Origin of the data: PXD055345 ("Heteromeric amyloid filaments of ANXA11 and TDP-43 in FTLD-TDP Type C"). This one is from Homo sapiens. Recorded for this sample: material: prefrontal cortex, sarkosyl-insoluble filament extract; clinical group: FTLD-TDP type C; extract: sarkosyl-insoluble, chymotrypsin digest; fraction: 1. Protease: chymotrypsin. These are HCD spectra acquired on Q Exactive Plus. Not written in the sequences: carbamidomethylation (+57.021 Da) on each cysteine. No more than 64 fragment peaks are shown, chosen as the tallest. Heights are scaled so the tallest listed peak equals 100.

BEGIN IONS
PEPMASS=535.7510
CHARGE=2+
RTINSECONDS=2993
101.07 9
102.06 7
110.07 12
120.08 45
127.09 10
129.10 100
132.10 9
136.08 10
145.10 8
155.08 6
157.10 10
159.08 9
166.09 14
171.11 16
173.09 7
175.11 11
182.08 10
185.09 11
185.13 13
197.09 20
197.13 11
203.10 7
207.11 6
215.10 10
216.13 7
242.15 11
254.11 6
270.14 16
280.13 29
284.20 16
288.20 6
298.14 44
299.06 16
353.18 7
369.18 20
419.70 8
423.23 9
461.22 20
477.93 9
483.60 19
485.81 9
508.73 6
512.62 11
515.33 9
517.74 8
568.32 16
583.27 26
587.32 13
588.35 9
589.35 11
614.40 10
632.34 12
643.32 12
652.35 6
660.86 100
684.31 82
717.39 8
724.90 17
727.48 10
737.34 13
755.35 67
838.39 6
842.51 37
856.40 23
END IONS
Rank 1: (ac)-ATTATCTRF (99%)
PTMs: acetylation on the N-terminus
Formula: C44H71N13O16S
Mass error: +1.1 ppm
Bond coverage: 6 of 8
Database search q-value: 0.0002
Source protein: Calcium/calmodulin-dependent protein kinase type II subunit gamma (CAMK2G, Q13555)
Position in protein: 2-10
Taxon: Homo sapiens
Residues the ladder does not order: A1-T2, T7-R8
Fragment matches: 120.08: imm F; 166.09: y1+; 197.09: b2-H2O+; 215.10: b2+; 298.14: b3-H2O+; 369.18: b4-H2O+; 419.70: y7-H2O++; 423.23: y3+; 583.27: y4+; 684.31: y5+; 737.34: y6-H2O+; 755.35: y6+; 838.39: y7-H2O+; 856.40: y7+